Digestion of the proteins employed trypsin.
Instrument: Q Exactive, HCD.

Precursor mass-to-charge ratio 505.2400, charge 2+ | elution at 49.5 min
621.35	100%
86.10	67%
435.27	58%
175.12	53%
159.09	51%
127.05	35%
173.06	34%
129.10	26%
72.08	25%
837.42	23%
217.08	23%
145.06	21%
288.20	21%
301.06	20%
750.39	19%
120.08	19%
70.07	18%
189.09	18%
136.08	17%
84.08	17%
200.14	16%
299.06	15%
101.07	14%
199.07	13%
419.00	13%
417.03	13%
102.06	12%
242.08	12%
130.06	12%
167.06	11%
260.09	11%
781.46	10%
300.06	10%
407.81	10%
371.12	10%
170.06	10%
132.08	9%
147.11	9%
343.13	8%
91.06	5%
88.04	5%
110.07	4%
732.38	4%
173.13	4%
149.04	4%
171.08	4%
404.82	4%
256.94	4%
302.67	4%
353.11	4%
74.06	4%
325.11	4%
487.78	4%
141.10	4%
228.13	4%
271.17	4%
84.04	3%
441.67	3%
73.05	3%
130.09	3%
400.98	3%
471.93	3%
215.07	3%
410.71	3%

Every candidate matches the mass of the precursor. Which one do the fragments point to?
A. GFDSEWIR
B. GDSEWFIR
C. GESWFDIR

B, peptide GDSEWFIR. Count the b and y ions that match: 2 for A, 8 for B and 2 for C.

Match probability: 0.99
Peak labels: 84.04 (immonium E-H2O), 86.10 (immonium L/I), 88.04 (immonium D), 102.06 (immonium E), 120.08 (immonium F), 145.06 (a2), 159.09 (immonium W), 173.06 (b2), 175.12 (y1), 189.09 (int(SE-CO)), 199.07 (int(SE-H2O)), 217.08 (int(SE)), 242.08 (b3-H2O), 260.09 (b3), 271.17 (y2-NH3), 288.20 (y2), 302.67 (y4-NH3^2+), 371.12 (b4-H2O), 435.27 (y3), 621.35 (y4), 732.38 (y5-H2O), 750.39 (y5), 837.42 (y6)